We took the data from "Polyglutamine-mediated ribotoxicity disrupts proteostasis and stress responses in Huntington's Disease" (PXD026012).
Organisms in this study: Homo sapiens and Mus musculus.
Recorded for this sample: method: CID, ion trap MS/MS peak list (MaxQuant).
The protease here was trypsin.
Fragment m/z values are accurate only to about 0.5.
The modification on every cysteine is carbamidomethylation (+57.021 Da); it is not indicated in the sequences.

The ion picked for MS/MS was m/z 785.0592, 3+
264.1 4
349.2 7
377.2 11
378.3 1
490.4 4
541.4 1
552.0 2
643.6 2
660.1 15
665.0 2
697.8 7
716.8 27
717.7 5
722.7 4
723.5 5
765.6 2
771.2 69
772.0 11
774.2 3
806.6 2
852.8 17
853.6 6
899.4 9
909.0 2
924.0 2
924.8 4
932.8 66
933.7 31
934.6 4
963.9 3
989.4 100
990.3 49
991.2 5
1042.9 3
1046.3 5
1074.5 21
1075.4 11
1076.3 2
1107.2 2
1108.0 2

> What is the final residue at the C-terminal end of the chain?
R, that is, arginine.

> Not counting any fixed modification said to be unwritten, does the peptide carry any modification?
Yes, carbamylation on the N-terminus.

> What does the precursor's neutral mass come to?
2352.156 Da, i.e. (m/z − 1.00728) × 3.

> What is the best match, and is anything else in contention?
{"(+43.01)-YGIICMEDLIHEIYTVGKR": "85%"}

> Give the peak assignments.
b2 264.1, a3 349.2, b3 377.2, b3 isotope 378.3, b4 490.4, y9 2+ 552.0, y16 3+ 660.1, y18 3+ 716.8, y12 2+ 722.7, y6 723.5, y14 2+ 852.8, y15 2+ 932.8, y16 2+ 989.4, y18 2+ 1074.5

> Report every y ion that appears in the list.
y6, y9, y12, y14, y15, y16 and y18.

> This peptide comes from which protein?
Large ribosomal subunit protein uL30 (RPL7, P18124, Homo sapiens), residues 182 to 200.

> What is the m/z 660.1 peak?
For m/z 660.1, the assignment is y16 3+: the last 16 residues (ICMEDLIHEIYTVGKR), charge 3+.